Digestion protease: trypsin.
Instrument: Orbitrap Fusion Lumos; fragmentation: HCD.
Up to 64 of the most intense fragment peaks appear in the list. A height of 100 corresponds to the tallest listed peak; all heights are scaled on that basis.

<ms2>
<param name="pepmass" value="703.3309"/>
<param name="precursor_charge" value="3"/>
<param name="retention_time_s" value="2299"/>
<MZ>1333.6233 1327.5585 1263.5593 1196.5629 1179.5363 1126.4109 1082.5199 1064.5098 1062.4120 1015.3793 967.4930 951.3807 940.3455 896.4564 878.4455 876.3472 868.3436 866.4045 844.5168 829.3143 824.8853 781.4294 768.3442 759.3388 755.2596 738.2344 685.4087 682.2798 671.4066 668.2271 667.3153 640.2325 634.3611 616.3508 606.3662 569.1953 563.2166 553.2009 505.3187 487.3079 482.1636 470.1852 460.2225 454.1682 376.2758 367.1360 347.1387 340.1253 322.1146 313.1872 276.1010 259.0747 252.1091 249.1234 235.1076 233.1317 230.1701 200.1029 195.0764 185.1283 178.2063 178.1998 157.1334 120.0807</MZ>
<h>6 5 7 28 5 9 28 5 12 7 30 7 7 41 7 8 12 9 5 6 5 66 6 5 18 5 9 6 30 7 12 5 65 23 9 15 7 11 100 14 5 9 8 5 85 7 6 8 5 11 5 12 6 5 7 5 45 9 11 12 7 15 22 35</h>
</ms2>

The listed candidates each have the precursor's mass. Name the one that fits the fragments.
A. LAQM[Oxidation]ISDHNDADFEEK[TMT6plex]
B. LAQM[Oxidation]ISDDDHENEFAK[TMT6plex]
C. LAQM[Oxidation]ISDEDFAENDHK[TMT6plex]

It is A, LAQM[Oxidation]ISDHNDADFEEK[TMT6plex].

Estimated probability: 99%
Explained peaks: 376.28 = y1 | 505.32 = y2 | 634.36 = y3 | 781.43 = y4 | 896.46 = y5 | 967.49 = y6 | 1082.52 = y7 | 1196.56 = y8 | 1333.62 = y9 | 667.32 = y9++ | 768.34 = y11++ | 824.89 = y12++ | 185.13 = b2 | 313.19 = b3 | 460.22 = b4 | 1327.56 = b12 | 487.31 = y2-H2O | 616.35 = y3-H2O | 878.45 = y5-H2O | 1064.51 = y7-H2O | 1179.54 = y8-NH3 | 759.34 = y11-H2O++ | 1263.56 = b12-CH4SO | 157.13 = a2 | 200.10 = AQ internal | 252.11 = HN internal | 276.10 = QM[Oxidation] internal | 322.11 = SDH-H2O internal | 340.13 = SDH internal | 347.14 = AQM[Oxidation] internal | 367.14 = DHN internal | 454.17 = SDHN internal | 482.16 = DHND internal | 120.08 = Imm-F | 230.17 = tag ion